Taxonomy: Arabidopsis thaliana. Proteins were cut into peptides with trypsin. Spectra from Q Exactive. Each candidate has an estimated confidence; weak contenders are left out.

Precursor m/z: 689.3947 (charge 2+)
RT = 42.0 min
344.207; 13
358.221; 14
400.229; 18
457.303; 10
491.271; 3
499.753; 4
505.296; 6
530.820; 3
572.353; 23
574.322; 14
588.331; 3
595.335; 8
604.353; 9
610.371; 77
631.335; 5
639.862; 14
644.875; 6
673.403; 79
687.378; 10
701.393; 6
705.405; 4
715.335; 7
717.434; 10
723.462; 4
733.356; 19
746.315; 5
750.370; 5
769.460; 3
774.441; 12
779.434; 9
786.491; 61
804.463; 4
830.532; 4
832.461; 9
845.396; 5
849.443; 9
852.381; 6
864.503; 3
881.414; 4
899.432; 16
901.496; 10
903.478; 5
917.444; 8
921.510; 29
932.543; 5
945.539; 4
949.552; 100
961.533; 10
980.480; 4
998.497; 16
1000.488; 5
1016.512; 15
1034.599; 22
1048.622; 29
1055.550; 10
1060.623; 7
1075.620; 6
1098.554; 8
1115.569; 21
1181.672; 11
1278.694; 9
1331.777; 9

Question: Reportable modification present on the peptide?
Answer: No, there is none to report.

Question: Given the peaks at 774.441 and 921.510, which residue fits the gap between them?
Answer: Gap of 147.069 observed, consistent with residue mass 147.068 for phenylalanine (F).

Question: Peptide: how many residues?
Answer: 12 residues in total.

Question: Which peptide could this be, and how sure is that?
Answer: VPFLFTVKQLDA
Conf.: very strong

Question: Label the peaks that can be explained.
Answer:
530.820  b9++
574.322  y5
604.353  b5
631.335  y11-NH3++
639.862  y11++
644.875  b11++
673.403  y6
687.378  b6-H2O
705.405  b6
774.441  y7
804.463  b7
903.478  y8-H2O
921.510  y8
932.543  b8
1034.599  y9
1060.623  b9
1181.672  y10
1278.694  y11